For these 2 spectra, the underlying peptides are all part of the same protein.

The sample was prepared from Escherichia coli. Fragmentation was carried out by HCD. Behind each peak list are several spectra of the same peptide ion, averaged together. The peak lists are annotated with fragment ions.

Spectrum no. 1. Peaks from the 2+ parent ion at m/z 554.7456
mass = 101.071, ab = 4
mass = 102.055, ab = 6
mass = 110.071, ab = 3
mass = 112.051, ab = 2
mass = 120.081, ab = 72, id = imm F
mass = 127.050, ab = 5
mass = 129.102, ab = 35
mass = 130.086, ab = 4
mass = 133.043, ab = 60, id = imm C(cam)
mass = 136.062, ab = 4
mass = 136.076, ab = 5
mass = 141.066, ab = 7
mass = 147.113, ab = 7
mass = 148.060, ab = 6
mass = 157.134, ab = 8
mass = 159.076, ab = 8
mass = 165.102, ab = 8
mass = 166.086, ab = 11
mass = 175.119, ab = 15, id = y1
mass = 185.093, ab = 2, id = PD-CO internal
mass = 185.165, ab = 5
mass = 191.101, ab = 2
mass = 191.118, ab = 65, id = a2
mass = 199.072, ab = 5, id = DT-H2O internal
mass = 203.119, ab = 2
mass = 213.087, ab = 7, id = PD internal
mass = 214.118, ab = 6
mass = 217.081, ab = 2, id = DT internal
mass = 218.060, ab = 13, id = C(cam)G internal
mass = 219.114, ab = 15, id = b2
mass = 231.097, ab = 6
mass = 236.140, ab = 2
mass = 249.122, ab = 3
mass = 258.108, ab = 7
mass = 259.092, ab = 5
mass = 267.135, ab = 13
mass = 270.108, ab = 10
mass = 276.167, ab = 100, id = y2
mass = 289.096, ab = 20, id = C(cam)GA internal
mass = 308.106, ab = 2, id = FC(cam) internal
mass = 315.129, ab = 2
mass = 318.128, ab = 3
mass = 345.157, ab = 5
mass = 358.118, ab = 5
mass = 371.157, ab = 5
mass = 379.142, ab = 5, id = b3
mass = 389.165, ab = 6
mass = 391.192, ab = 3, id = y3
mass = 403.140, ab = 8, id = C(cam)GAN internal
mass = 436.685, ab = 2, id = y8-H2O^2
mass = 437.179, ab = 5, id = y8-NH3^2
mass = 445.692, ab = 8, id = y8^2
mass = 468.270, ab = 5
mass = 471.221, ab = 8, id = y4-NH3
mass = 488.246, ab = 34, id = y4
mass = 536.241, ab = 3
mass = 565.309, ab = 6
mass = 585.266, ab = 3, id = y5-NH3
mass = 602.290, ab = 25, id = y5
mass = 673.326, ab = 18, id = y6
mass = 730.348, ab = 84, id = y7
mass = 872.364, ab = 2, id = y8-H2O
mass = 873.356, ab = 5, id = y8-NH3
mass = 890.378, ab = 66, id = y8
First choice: AFC(cam)GANPDTR (99%)

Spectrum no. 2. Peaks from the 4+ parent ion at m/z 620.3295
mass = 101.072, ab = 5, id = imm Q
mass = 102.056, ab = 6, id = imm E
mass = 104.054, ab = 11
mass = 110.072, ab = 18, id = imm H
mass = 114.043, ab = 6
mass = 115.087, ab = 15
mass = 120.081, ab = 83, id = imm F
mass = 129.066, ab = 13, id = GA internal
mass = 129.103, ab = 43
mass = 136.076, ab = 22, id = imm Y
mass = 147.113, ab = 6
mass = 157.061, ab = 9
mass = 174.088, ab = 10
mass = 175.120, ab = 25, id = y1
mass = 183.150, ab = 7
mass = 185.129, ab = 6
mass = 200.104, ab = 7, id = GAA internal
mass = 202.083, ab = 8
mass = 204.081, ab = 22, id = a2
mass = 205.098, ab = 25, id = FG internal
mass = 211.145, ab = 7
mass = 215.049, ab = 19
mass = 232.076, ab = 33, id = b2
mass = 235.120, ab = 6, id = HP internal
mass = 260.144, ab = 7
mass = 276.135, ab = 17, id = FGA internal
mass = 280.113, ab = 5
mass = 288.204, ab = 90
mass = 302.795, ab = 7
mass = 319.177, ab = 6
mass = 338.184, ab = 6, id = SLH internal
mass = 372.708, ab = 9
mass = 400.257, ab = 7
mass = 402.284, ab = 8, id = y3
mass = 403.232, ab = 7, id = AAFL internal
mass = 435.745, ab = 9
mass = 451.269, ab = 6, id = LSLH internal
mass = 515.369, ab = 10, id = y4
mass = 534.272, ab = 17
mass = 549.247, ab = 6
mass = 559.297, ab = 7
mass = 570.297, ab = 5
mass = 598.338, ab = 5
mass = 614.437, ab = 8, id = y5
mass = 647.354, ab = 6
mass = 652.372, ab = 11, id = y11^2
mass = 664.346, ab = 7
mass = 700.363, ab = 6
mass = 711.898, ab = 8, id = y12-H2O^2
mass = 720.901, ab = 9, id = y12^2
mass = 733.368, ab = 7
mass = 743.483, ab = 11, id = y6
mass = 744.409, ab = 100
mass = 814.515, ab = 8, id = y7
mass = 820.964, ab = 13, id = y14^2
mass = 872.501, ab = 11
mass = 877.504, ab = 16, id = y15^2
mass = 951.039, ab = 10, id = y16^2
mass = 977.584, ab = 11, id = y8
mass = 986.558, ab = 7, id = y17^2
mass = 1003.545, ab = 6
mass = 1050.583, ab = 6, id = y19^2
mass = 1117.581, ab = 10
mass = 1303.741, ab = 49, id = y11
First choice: AC(cam)FGAAFLSLHPTQYAEVLVKR (99%)

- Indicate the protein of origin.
  Phosphoenolpyruvate carboxykinase (ATP) (pckA, P22259).

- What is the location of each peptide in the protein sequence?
  AFCGANPDTR (123-132), ACFGAAFLSLHPTQYAEVLVKR (407-428).

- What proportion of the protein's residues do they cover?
  32 out of 540 residues (6%).